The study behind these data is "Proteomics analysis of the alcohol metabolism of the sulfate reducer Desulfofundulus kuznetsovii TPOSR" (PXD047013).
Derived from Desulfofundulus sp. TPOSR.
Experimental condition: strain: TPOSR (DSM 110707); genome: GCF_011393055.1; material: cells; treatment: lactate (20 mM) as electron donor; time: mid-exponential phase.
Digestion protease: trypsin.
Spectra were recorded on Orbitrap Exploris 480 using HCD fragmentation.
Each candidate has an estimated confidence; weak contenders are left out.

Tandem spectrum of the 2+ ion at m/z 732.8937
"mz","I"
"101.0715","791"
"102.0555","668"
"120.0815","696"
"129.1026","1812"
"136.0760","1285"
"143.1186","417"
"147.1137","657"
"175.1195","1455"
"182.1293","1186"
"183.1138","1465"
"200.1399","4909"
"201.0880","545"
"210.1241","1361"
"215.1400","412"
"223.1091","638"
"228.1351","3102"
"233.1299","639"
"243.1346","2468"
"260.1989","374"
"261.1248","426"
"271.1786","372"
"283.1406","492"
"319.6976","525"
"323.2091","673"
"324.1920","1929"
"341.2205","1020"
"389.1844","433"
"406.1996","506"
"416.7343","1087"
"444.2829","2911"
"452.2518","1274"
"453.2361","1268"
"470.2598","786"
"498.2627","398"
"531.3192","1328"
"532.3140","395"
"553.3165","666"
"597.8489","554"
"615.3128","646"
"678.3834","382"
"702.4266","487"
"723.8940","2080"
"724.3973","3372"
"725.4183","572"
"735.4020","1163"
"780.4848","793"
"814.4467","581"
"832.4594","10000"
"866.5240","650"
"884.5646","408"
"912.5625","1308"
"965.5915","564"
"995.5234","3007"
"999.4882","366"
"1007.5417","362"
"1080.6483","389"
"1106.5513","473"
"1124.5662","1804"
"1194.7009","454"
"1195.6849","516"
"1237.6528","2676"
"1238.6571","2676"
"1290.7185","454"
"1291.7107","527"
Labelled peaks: 147.1137 y_1 +K, 260.1989 y_2 +L, 444.2829 y_4 +PS, 531.3192 y_5 +S, 678.3834 y_6 +F, 735.4020 y_7 +G, 832.4594 y_8 +P, 416.7343 y_8^2, 995.5234 y_9 +Y, 498.2627 y_9^2, 1124.5662 y_10 +E, 1237.6528 y_11 +L, 228.1351 b_2 +QV, 341.2205 b_3 +L, 470.2598 b_4 +E, 129.1026 y_1-18, 814.4467 y_8-18, 1106.5513 y_10-18, 210.1241 b_2-18, 323.2091 b_3-18, 324.1920 b_3-17, 452.2518 b_4-18, 453.2361 b_4-17, 615.3128 b_5-18, 101.0715 a_1, 200.1399 a_2, 723.8940 precursor-18^2, 215.1400 int LE-28, 233.1299 int YP-28, 243.1346 int LE, 261.1248 int YP, 389.1844 int PGFS, 406.1996 int LEY, 102.0555 imm E, 120.0815 imm F, 136.0760 imm Y, 724.3973 precursor-18^2 iso1, 1238.6571 y_11 iso1
Ranking:
#1 QVLEYPGFSPSLK - 0.99
Chemical formula: C69H105N15O20; Calculated monoisotopic mass: 1463.7660 Da; Mass error: +4.7 ppm; Backbone bonds with an ion: 10 of 12; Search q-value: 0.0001; Protein: Tetratricopeptide repeat-containing protein (SAMN02745219_01512, A0A1M6FQ53); Neutral mass: 1463.773 Da; Residues the ladder does not order: Q1-V2, P10-S11